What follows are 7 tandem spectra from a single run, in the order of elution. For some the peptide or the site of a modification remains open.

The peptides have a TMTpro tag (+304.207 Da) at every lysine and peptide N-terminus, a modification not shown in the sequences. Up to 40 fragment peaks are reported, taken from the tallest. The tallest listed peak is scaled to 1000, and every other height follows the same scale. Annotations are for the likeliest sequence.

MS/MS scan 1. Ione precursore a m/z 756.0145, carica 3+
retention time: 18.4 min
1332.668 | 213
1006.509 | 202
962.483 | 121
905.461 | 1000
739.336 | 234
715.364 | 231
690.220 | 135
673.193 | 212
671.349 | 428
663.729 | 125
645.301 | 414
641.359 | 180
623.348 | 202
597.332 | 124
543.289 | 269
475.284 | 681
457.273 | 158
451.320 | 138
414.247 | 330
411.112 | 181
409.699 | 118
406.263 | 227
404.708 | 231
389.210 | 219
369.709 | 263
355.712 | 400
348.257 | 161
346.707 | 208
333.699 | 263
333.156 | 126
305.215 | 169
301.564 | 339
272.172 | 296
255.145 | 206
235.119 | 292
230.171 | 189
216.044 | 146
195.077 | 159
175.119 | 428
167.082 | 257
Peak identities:
y1	175.12
y2	272.17
y4	414.25
y5	543.29
y6	671.35
y7^2	404.71
y8	905.46
y9	1006.51
y12	1332.67
y13^2	715.36
b1	406.26
y2-17	255.15
b2-98	475.28
b4-98	739.34
int(PH)	235.12
intact tag	305.22
Top candidate: TS(ph)PS(ph)PPTQTPHQEAAPR (0.99)
Mods: phosphorylation on S2 and phosphorylation on S4 | Molecular formula: C84[13C]7H147N25[15N]2O36P2 | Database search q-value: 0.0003 | Source protein: Anion exchange protein 2 (Slc4a2, P13808) | Position in protein: 169-185 | Residues whose order the peaks leave open: S2-S4, P6-Q8

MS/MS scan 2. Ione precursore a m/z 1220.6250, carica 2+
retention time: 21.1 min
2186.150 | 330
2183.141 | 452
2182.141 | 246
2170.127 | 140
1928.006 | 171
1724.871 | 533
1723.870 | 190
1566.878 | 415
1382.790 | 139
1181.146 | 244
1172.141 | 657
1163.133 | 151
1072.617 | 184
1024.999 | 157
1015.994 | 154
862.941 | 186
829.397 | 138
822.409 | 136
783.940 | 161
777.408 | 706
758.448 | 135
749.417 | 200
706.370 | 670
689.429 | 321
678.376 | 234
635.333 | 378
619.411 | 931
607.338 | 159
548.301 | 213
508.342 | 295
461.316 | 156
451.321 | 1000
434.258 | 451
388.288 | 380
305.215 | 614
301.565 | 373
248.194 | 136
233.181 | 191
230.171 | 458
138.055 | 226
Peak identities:
y1	451.32
y3	619.41
b1	434.26
b2	548.30
b3	635.33
b4	706.37
b5	777.41
b15-98	1723.87
a3	607.34
a4	678.38
a5	749.42
intact tag	305.22
Top candidate: ENSAAPSPGRPQSAS(ph)PAK (0.70); or ENSAAPS(ph)PGRPQSASPAK (0.10); or ENSAAPSPGRPQS(ph)ASPAK (0.05)
Source protein: Paralemmin-1 (Palm, Q9Z0P4) | Position in protein: 110-127

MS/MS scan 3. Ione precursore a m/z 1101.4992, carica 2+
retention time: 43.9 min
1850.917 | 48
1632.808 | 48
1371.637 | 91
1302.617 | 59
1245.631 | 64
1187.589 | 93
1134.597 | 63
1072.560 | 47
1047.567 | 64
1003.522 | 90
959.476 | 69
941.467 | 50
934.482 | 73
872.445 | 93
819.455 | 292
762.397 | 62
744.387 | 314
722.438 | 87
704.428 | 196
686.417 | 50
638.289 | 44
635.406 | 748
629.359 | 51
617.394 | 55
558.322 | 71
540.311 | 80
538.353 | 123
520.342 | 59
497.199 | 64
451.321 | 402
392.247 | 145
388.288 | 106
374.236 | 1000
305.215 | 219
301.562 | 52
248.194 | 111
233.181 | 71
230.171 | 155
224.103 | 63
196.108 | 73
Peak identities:
y1	451.32
y2	538.35
y3	635.41
y2-18	520.34
y3-18	617.39
y4-98	704.43
y5-98	819.46
y6-98	934.48
y7-98	1047.57
y8-98	1134.60
y13-98	1632.81
b3-98	558.32
b3-18	638.29
b4-98	629.36
b5-98	744.39
b6-98	872.45
b7-98	959.48
b8-98	1072.56
b9-98	1187.59
b10-98	1302.62
intact tag	305.22
Top candidate: S(ph)PSADQSLDDS(ph)PSK (0.95); or SPS(ph)ADQSLDDS(ph)PSK (0.05)
Mods: phosphorylation on S1 and phosphorylation on S11 | Molecular formula: C73[13C]14H144N18[15N]4O39P2 | Source protein: Potassium voltage-gated channel subfamily KQT member 2 (Kcnq2, Q9Z351) | Position in protein: 438-451 | Residues whose order the peaks leave open: S1-S11

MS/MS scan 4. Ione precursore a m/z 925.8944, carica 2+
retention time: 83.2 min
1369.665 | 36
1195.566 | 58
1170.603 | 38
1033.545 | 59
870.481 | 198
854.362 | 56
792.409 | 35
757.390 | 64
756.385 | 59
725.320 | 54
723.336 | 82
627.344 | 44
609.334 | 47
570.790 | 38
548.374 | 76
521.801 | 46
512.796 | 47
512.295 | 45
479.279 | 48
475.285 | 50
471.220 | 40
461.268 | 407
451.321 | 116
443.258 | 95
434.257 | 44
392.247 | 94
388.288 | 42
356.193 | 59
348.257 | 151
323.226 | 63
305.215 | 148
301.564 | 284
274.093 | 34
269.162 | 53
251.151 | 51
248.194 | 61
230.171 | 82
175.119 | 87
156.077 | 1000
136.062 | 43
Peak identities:
y1	156.08
y2	269.16
y3	356.19
y4	471.22
b1	392.25
y2-18	251.15
b2-98	461.27
b4-98	725.32
b5-98	854.36
intact tag	305.22
Top candidate: SS(ph)PS(ph)ELSLDDSLH (0.90); or SS(ph)PSELS(ph)LDDSLH (0.10)
Mods: phosphorylation on S2 and phosphorylation on S4 | Molecular formula: C65[13C]7H118N16[15N]2O34P2 | Source protein: Delayed-rectifier potassium channel regulatory subunit KCNS2 (Kcns2, O35174) | Position in protein: 465-477 | Residues whose order the peaks leave open: S2-D9

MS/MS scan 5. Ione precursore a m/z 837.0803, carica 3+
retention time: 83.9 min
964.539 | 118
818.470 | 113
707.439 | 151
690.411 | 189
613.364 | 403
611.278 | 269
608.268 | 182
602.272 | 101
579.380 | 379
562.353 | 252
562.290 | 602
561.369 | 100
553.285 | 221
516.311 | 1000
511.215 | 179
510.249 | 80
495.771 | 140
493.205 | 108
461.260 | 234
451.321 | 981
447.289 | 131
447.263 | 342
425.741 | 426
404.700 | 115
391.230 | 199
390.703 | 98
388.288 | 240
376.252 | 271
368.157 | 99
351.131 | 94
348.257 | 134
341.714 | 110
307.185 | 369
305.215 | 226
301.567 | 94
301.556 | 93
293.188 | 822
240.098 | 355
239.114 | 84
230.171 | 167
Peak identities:
y1	451.32
y2	579.38
y3	707.44
y5	964.54
b1	376.25
b2	447.29
y2-18	561.37
y2-17	562.35
y3-17	690.41
y4-17	818.47
b3-98	516.31
b4-98	613.36
a1	348.26
intact tag	305.22
Top candidate: AAS(ph)PPAS(ph)ASDLIEQQQK (0.90); or AAS(ph)PPASAS(ph)DLIEQQQK (0.10)
Mods: phosphorylation on S3 and phosphorylation on S7 | Molecular formula: C89[13C]14H173N23[15N]4O40P2 | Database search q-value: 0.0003 | Source protein: Striatin-interacting protein 1 (Strip1, Q8C079) | Position in protein: 333-349 | Residues whose order the peaks leave open: S3-I12, E13-Q14

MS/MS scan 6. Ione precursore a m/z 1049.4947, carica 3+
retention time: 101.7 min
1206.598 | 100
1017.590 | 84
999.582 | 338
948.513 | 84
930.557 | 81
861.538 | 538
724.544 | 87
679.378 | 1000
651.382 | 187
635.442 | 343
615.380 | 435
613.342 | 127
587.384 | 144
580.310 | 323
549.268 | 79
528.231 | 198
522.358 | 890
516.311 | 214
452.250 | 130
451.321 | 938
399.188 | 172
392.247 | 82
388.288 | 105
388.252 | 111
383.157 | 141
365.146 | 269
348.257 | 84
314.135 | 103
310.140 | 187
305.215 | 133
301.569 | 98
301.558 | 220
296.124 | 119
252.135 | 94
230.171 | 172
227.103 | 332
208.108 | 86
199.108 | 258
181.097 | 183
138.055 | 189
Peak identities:
y1	451.32
y2	522.36
y3	635.44
y5	861.54
b1	452.25
b2	580.31
b3	679.38
b6	948.51
b8	1206.60
y6-98	930.56
y7-98	1017.59
b2-64	516.31
b3-64	615.38
a3	651.38
int(PT-18)	181.10
int(PT)	199.11
int(PE)	227.10
int(PES-18)	296.12
int(PES)	314.14
int(PTAE)	399.19
int(PTAEE)	528.23
intact tag	305.22
Top candidate: M(ox)QVPTAEEMSSLT(ph)PESS(ph)PELAK (0.55); or M(ox)QVPTAEEMS(ph)SLTPESS(ph)PELAK (0.20); or M(ox)QVPTAEEMSS(ph)LTPESS(ph)PELAK (0.15)
Source protein: Serine/threonine-protein kinase BRSK1 (Brsk1, Q5RJI5) | Position in protein: 571-592

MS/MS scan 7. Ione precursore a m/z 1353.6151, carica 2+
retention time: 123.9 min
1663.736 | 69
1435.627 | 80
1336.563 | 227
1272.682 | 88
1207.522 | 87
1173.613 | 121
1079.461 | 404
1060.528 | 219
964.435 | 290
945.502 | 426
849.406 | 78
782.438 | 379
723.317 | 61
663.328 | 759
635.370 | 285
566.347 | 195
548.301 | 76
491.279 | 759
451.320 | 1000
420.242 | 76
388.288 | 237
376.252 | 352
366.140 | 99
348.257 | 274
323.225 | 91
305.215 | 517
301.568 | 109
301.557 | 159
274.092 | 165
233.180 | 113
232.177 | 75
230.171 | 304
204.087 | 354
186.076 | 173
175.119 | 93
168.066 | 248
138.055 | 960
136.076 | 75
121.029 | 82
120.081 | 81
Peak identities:
y1	451.32
y2	566.35
b1	376.25
b2	491.28
b3	548.30
b4	663.33
b5	849.41
b6	964.44
b7	1079.46
b8	1207.52
b9	1336.56
b10	1435.63
b12	1663.74
y3-98	635.37
y4-98	782.44
y5-98	945.50
y6-98	1060.53
y7-98	1173.61
y8-98	1272.68
a1	348.26
imm. F	120.08
imm. Y	136.08
intact tag	305.22
Top candidate: ADGDWDDQEVLDYFS(ph)DK (0.99)
Mods: phosphorylation on S15 | Molecular formula: C104[13C]14H171N22[15N]4O44P | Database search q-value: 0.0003 | Source protein: Bcl-2-associated transcription factor 1 (Bclaf1, Q8K019) | Position in protein: 369-385 | Residues whose order the peaks leave open: L11-D12, Y13-S15

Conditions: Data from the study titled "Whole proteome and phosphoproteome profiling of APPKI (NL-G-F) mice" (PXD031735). Material from Mus musculus was analysed. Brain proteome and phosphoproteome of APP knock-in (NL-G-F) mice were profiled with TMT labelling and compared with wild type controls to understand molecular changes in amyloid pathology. Brains lysed, digested, labeled with 16 TMT tags and pooled; basic pH RP fractionation, 95% phosphopeptide enrichment and 5% whole proteome; nano-LC 2.5 h (proteome) or 4 h (phospho) gradient on Q Exactive HF. Experimental condition: material: brain. Proteolysis: trypsin. Acquired on Q Exactive HF with HCD.